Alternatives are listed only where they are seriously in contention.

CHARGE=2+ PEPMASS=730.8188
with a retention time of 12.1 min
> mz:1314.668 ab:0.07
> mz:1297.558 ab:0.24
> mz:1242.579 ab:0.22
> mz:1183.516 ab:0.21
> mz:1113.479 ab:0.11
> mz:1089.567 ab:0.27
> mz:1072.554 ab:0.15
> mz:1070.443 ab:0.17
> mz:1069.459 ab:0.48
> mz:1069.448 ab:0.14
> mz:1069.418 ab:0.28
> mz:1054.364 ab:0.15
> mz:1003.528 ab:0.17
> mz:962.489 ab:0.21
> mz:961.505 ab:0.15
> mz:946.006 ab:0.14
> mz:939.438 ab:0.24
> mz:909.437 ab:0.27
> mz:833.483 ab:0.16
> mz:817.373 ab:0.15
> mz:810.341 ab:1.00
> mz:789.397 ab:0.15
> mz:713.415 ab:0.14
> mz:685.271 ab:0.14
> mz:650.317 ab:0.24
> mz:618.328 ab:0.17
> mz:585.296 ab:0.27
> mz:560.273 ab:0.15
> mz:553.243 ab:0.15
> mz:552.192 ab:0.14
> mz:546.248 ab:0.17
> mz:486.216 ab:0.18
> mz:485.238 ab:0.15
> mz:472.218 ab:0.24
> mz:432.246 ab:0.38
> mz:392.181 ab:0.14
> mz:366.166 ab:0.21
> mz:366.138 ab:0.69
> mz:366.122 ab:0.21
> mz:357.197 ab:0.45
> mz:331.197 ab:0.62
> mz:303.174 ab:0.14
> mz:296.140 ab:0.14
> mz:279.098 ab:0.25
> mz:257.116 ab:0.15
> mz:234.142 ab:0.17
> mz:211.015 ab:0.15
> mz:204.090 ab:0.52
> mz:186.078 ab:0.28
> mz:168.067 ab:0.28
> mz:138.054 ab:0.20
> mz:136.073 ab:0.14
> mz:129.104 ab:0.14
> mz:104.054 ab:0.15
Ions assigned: imm(M) at 104.05, y2 at 234.14, b2 at 279.10, y3 at 331.20, b3 at 392.18, y4 at 432.25, y6 at 650.32, y7 at 810.34, y9 at 1069.45, y9 isotope at 1070.44, y11 at 1297.56
Candidates:
1) YDIC[Carbamidomethyl]VC[Carbamidomethyl]SMTPSK	secure, 99%
Chemical formula: C60H97N15O21S3; Mass error: +5.8 ppm; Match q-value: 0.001; Observed mass: 1459.623 Da; Residues whose order the peaks leave open: C4-V5, S7-M8, S11-K12

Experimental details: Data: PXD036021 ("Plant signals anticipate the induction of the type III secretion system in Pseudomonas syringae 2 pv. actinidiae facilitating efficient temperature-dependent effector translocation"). Source organism: Pseudomonas syringae. Secretome of Pseudomonas syringae pv. actinidiae biovar 3 was compared after 24 h in hrp-inducing minimal medium with or without kiwifruit or tomato leaf extract. The study asks how plant signals and temperature affect type III secretion and protein secretion. Proteins were proteolysed with trypsin. Instrument | TripleTOF 5600.